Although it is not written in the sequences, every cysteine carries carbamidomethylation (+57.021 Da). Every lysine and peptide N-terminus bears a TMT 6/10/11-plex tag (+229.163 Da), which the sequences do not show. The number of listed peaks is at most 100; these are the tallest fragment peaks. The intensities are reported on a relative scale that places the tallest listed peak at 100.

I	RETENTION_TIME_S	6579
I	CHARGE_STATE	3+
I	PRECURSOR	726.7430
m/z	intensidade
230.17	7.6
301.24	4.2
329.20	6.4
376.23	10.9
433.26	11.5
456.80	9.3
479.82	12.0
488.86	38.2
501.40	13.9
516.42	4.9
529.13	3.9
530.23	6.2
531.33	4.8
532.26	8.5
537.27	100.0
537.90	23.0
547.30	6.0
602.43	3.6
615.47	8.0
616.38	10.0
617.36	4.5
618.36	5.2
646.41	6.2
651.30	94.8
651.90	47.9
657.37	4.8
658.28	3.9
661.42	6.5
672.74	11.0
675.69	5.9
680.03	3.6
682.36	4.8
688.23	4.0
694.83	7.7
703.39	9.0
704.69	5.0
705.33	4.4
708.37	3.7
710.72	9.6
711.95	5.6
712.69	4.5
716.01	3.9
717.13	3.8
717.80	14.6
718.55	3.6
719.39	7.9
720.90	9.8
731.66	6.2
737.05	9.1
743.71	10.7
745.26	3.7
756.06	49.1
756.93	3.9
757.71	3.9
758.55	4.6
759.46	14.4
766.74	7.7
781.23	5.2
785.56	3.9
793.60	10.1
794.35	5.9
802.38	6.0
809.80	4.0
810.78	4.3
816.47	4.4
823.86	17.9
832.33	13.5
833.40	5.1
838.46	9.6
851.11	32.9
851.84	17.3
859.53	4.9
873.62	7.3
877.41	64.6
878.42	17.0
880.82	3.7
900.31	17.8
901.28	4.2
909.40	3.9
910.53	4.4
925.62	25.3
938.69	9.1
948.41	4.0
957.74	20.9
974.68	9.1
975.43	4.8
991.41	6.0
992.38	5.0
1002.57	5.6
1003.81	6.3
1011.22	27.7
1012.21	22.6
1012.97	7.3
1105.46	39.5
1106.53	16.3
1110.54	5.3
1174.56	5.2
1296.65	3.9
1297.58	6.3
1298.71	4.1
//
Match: VFAVGVRN(+0.98)IDSEEVGK - 0.98
Calculated monoisotopic mass: 2177.2098 Da
Explained intensity: 43%
Cleavages seen: 14 of 15
Protein: Collagen alpha-3(VI) chain (COL6A3, P12111)
Measured neutral mass: 2177.207 Da
Stretches of unproven order: I9-D10
Peaks accounted for: 301.24 is a1, 329.20 is b1, 376.23 is y1, 433.26 is y2, 479.82 is b7^2, 532.26 is y3, 537.27 is b8^2, 547.30 is b3, 646.41 is b4, 651.30 is b10^2, 661.42 is y4, 694.83 is b11^2, 703.39 is b5, 720.90 is precursor-H2O^3, 759.46 is b12^2, 802.38 is b6, 816.47 is y13^2, 823.86 is b13^2, 851.84 is y14^2, 877.41 is y6, 878.42 is y6 isotope, 925.62 is y15^2, 1105.46 is y8, 1106.53 is y8 isotope

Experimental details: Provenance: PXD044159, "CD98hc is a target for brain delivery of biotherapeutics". Sample: Homo sapiens. The proteins had been digested by trypsin. Acquisition details: instrument Orbitrap Fusion, fragmentation CID. Fragments were measured at unit resolution, so match them within 0.5 m/z.